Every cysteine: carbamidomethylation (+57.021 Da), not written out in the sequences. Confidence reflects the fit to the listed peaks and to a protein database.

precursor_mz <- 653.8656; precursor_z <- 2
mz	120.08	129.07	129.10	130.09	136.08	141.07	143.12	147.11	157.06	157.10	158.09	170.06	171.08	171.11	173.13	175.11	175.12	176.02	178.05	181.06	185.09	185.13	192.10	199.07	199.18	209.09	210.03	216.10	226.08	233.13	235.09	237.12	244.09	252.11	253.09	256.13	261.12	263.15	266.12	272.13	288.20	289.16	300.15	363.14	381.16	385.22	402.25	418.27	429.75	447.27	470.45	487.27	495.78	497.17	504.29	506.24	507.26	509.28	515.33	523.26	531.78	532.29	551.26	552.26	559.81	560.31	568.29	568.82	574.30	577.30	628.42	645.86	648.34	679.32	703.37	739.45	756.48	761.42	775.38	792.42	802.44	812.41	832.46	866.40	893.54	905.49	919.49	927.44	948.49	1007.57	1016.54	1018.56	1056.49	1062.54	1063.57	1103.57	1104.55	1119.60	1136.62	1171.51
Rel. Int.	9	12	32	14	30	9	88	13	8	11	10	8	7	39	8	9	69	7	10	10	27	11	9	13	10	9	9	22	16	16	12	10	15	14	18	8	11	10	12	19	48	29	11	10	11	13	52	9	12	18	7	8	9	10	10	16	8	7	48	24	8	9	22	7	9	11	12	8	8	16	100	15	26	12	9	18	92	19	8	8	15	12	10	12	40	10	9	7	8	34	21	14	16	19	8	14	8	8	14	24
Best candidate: GLENHQLIINR, 99%
Formula: C56H95N19O17 | Theoretical neutral mass: 1305.7153 Da | Precursor error: +1.0 ppm | Backbone bonds with an ion: 9 of 10 | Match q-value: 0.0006 | Observed mass: 1305.717 Da | Residues the ladder does not order: G1-L2
Interpreted peaks: y5 at 628.42; y6 at 756.48; a2 at 143.12; y1 at 175.12; y3 at 402.25; y4 at 515.33; y7 at 893.54; b2 at 171.11; y8 at 1007.57; y2 at 289.16; a5 at 523.26; b5 at 551.26; internal-EN-CO at 216.10; y2-NH3 at 272.13; y6-NH3 at 739.45; y7++ at 447.27; internal-EN-H2O at 226.08; internal-EN at 244.09; b9 at 1018.56; internal-NH at 252.11; y9 at 1136.62; y3-NH3 at 385.22; b6 at 679.32; internal-HQ at 266.12; y9-NH3++ at 560.31; internal-ENH at 381.16; b3 at 300.15; internal-ENH-H2O at 363.14; y8++ at 504.29; b8 at 905.49; y1-NH3 at 158.09; y8-NH3++ at 495.78; y9-H2O++ at 559.81; b7-NH3 at 775.38; y9-NH3 at 1119.60; y9++ at 568.82

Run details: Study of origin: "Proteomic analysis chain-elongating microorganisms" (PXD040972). Sample conditions: organism: Clostridium kluyveri-dominated enrichment culture; material: cell pellet; medium: mineral medium. Enzyme: trypsin. For these measurements the instrument was Q Exactive and fragmentation was done by HCD.